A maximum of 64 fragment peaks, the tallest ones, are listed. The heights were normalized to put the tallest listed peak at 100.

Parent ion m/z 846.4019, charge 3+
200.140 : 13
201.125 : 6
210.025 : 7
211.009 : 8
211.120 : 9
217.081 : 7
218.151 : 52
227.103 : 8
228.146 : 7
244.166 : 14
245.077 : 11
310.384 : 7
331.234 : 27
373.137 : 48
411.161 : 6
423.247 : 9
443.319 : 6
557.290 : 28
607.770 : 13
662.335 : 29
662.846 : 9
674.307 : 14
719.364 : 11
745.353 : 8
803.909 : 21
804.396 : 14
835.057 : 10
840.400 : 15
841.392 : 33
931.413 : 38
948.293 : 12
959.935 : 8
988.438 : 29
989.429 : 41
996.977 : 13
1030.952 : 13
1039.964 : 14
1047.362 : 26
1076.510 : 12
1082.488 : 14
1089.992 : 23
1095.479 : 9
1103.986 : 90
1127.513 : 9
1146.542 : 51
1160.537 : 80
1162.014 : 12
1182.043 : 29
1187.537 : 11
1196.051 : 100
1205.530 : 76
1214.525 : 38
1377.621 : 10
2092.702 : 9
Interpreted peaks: 200.140 y2-H2O, 201.125 y2-NH3, 211.120 b2-NH3, 218.151 y2, 227.103 int(PE), 228.146 b2, 331.234 y3, 423.247 y7^2+, 607.770 b10^2+, 662.335 y10^2+, 674.307 b5, 803.909 y13^2+, 840.400 precursor-H2O^3+, 931.413 b7, 988.438 b8, 989.429 b15^2+, 996.977 y16^2+, 1030.952 b16-H2O^2+, 1039.964 b16^2+, 1095.479 b17-NH3^2+, 1103.986 b17^2+, 1146.542 y18-H2O^2+, 1160.537 b18^2+, 1187.537 b19-NH3^2+, 1196.051 b19^2+, 1214.525 b10
Match: ARWMEQEGPEYWERETQIAK (secure, 99%)
Formula: C112H165N31O35S
Mass error: +1.3 ppm
Share of listed intensity explained: 62%

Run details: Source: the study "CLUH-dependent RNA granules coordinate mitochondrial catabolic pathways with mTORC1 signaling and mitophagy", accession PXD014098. The sample was obtained from Mus musculus. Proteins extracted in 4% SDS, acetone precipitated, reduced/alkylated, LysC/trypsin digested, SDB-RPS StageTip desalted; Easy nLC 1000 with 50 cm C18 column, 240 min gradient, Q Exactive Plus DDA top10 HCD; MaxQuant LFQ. Sample details: material: primary hepatocytes; genotype: liver-specific Cluh knockout. The digesting enzyme was trypsin. Fragmented using HCD.